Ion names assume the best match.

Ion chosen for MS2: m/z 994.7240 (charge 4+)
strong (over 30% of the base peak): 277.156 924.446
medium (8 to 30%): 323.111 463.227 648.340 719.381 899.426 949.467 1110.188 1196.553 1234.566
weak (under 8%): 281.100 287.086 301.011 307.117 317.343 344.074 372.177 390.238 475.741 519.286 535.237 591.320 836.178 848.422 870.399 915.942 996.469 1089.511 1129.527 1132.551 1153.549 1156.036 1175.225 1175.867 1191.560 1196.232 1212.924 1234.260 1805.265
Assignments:
b2 277.156
y17^2 924.446
y9 949.467
y7 719.381
y6 648.340
b31^3 1110.188
y4 463.227
b3 390.238
y17-NH3^2 915.942
int(IEE) 372.177
b4 519.286
y22^2 1156.036
y8 848.422
y5 591.320
y23^2 1191.560
y34^3 1196.232
Putative peptide: YLIEEGGIDRTM(ox)ISAGGYADTRPVESNDTEAGKSSNR (90%)
Calculated mass: 3974.8552 Da
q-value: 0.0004
Neutral mass: 3974.867 Da
Order not fixed by the main ion series: Y1-L2, E5-S14, G16-D20, T21-D28, S34-R37

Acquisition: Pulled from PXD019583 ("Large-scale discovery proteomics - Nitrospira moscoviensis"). The origin of the sample is Nitrospira moscoviensis. The sample: strain: M-1; genome: NZ_CP011801.1; material: cells; medium: NOB mineral salts medium with nitrite; setting: membrane bioreactor, steady state; extract: membrane protein fraction (DDM solubilised). Proteins were cut into peptides with trypsin. Spectra from Q Exactive.